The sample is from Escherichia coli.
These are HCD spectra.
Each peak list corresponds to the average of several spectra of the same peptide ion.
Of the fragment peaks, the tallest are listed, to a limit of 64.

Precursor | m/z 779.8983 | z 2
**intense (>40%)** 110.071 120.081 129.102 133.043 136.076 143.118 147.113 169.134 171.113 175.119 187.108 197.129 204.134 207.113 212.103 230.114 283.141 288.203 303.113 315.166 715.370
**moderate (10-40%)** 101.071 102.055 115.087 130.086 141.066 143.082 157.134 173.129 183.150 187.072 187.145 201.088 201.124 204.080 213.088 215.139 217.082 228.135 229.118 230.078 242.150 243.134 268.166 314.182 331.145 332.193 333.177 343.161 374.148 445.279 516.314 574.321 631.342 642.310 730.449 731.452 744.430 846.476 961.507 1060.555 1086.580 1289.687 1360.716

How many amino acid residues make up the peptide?
The peptide is 15 residues long.

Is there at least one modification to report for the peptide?
Yes (carbamidomethylation on C3).

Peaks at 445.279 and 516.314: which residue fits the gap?
Observed 71.035, residue mass 71.037, matched to alanine (A).

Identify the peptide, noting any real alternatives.
AAC[+57.0215]AVDNLIDALQGK
Conf.: high

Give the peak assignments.
147.113	y1+
204.134	y2+
332.193	y3+
445.279	y4+
516.314	y5+
631.342	y6+
744.430	y7+
1086.580	y10+
143.082	b2+
303.113	b3+
374.148	b4+
129.102	y1-H2O+
130.086	y1-NH3+
187.108	y2-NH3+
314.182	y3-H2O+
315.166	y3-NH3+
115.087	a2+
331.145	internal C[+57.0215]AV
343.161	internal DNL
101.071	imm Q
133.043	imm C(cam)

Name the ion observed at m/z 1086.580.
The ion y10+ accounts for m/z 1086.580: the last 10 residues (DNLIDALQGK), charge 1+.

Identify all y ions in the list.
y1, y2, y3, y4, y5, y6, y7 and y10.

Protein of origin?
Glyoxylate/hydroxypyruvate reductase B (ghrB, P37666), residues 298 to 312.